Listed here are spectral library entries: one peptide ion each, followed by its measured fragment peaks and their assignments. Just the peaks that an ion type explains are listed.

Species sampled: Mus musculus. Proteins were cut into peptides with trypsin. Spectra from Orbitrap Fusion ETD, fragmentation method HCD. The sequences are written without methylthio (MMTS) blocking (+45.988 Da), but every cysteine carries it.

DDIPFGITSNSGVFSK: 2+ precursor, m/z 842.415
	120.080 = 66.3 <Imm-F>
	129.102 = 19.8 <y1-H2O>
	130.086 = 7.6 <y1-NH3>
	143.118 = 9.8 <int GI-CO>
	147.113 = 13.0 <y1>
	171.113 = 10.9 <int GI>
	201.123 = 14.6 <int DI-CO>
	203.068 = 9.0 <a2>
	215.139 = 8.4 <int IT>
	217.133 = 57.5 <int PF-CO>
	229.117 = 9.3 <int DI>
	231.062 = 11.6 <b2>
	234.146 = 21.4 <y2>
	245.129 = 41.3 <int PF>
	302.150 = 52.6 <int PFG>
	363.203 = 10.2 <y3-H2O>
	381.214 = 23.9 <y3>
	415.236 = 13.9 <int IPFG>
	537.304 = 14.8 <y5>
	624.336 = 18.0 <y6>
	645.291 = 10.7 <b6>
	670.848 = 45.8 <y13^2+>
	727.390 = 10.9 <y14^2+>
	738.385 = 18.0 <y7>
	825.415 = 27.3 <y8>
	926.463 = 100.0 <y9>
	1039.544 = 19.1 <y10>
	1096.566 = 93.5 <y11>
	1243.624 = 34.8 <y12>
	1340.684 = 52.8 <y13>
Match confidence: 99%

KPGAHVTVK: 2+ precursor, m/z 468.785
	129.102 = 72.5 <y1-H2O>
	130.086 = 11.9 <y1-NH3>
	147.113 = 36.4 <y1>
	226.157 = 15.3 <b2>
	246.180 = 9.5 <y2>
	337.191 = 17.4 <b4-NH3>
	347.231 = 14.3 <y3>
	363.179 = 29.1 <int PGAH>
	404.740 = 32.7 <y8^2+>
	460.276 = 26.2 <precursor-NH3^2+>
	462.248 = 37.2 <int PGAHV>
	563.293 = 15.5 <int PGAHVT>
	691.388 = 14.8 <b7>
	711.419 = 23.9 <y7>
	790.459 = 24.1 <b8>
	808.470 = 100.0 <y8>
Match confidence: 95%

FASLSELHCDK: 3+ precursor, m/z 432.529
	120.081 = 100.0 <Imm-F>
	129.102 = 4.6 <y1-H2O>
	130.086 = 3.9 <y1-NH3>
	131.082 = 1.8 <int AS-CO>
	147.113 = 4.9 <y1>
	159.076 = 2.2 <int AS>
	173.129 = 40.5 <int SL-CO>
	183.113 = 2.9 <int SL-H2O>
	189.087 = 2.2 <int SE-CO>
	191.118 = 18.5 <a2>
	201.124 = 7.1 <int SL>
	217.082 = 4.0 <int SE>
	219.113 = 5.6 <b2>
	223.156 = 1.9 <int LH-CO>
	251.151 = 4.3 <int LH>
	259.069 = 1.2 <int HC-CO>
	262.140 = 2.8 <y2>
	287.063 = 5.9 <int HC>
	312.157 = 1.0 <int LSE-H2O>
	330.166 = 1.1 <int LSE>
	362.184 = 1.4 <int ELH-H2O>
	380.194 = 2.6 <int ELH>
	400.148 = 1.6 <int LHC>
	402.090 = 4.9 <int HCD>
	411.138 = 11.8 <y3>
	439.179 = 1.3 <y7^2+>
	467.226 = 8.8 <int SELH>
	515.173 = 2.7 <int LHCD>
	530.186 = 2.3 <y4-H2O>
	548.197 = 16.7 <y4>
	643.272 = 1.2 <y5-H2O>
	661.280 = 10.2 <y5>
	772.312 = 2.0 <y6-H2O>
	790.322 = 4.7 <y6>
	859.344 = 2.2 <y7-H2O>
	877.353 = 25.1 <y7>
	990.436 = 2.0 <y8>
Match confidence: 99%

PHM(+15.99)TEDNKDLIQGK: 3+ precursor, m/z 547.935
	129.102 = 100.0 <y1-H2O>
	130.086 = 24.5 <y1-NH3>
	147.113 = 36.3 <y1>
	186.124 = 10.9 <y2-H2O>
	204.134 = 38.1 <y2>
	207.124 = 15.7 <a2>
	235.119 = 67.8 <b2>
	314.184 = 17.0 <y3-H2O>
	315.168 = 29.4 <y3-NH3>
	318.156 = 8.5 <b3-CH4SO>
	332.194 = 28.8 <y3>
	445.282 = 25.8 <y4>
	458.270 = 33.3 <y8^2+>
	476.703 = 10.3 <b8-NH3^2+>
	515.586 = 20.3 <y13^3+>
	542.725 = 15.2 <b9^2+>
	558.364 = 25.6 <y5>
	663.276 = 14.5 <b6-CH4SO>
	673.389 = 78.8 <y6>
	727.262 = 19.6 <b6>
	764.371 = 16.4 <y13-NH3^2+>
Match confidence: 99%